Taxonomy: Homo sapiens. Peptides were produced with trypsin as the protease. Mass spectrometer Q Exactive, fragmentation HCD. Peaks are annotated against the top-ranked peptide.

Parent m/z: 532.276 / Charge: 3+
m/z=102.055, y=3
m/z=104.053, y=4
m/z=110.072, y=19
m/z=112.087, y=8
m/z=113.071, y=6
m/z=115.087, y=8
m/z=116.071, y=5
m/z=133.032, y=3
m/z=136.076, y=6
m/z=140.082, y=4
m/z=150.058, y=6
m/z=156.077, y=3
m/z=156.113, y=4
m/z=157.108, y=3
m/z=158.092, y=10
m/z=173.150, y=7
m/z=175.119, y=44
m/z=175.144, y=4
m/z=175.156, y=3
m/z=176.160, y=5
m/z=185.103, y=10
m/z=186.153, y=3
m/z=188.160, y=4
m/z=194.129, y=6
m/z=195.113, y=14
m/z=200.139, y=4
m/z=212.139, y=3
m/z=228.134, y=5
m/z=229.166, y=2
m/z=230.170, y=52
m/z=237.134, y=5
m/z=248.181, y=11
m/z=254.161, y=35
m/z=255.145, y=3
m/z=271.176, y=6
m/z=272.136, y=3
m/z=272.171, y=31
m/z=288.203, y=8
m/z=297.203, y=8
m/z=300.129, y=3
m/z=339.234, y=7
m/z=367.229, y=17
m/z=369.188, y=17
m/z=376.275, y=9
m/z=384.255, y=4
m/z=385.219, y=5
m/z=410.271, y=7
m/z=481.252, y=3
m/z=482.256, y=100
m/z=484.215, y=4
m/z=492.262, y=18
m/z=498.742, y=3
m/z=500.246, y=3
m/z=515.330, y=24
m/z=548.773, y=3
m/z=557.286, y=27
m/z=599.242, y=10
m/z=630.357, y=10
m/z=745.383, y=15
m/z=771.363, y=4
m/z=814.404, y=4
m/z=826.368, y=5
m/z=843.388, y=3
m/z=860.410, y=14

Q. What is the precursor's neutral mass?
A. Mass (neutral) 1593.806 Da, computed as (m/z − 1.00728) × 3.

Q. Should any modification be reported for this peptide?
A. Yes, report a TMT 6/10/11-plex tag on the N-terminus.

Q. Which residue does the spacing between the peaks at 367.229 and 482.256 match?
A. A difference of 115.027 is observed; it matches aspartate (D), residue mass 115.027.

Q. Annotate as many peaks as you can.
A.
| m/z | ion |
|---|---|
| 482.26 | b2 |
| 230.17 | cleaved tag |
| 175.12 | y1 |
| 254.16 | int PR |
| 557.29 | y9++ |
| 515.33 | y4 |
| 110.07 | imm(H) |
| 367.23 | b1 |
| 369.19 | int DPR |
| 745.38 | y6 |
| 860.41 | y7 |
| 599.24 | int PRDDD |
| 158.09 | y1-NH3 |
| 630.36 | y5 |
| 288.20 | y2 |
| 112.09 | imm(R-NH3) |
| 339.23 | a1 |
| 271.18 | y2-NH3 |
| 228.13 | int LN |
| 385.22 | y3-NH3 |
| 484.22 | int DPRD |
| 200.14 | int LN-CO |
| 500.25 | y8-NH3++ |
| 843.39 | y7-NH3 |
| 548.77 | y9-NH3++ |
| 157.11 | y1-H2O |
| 272.14 | int RD |

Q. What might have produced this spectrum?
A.
#1 [TMT6plex]-HDPRDDDLNLR (firm)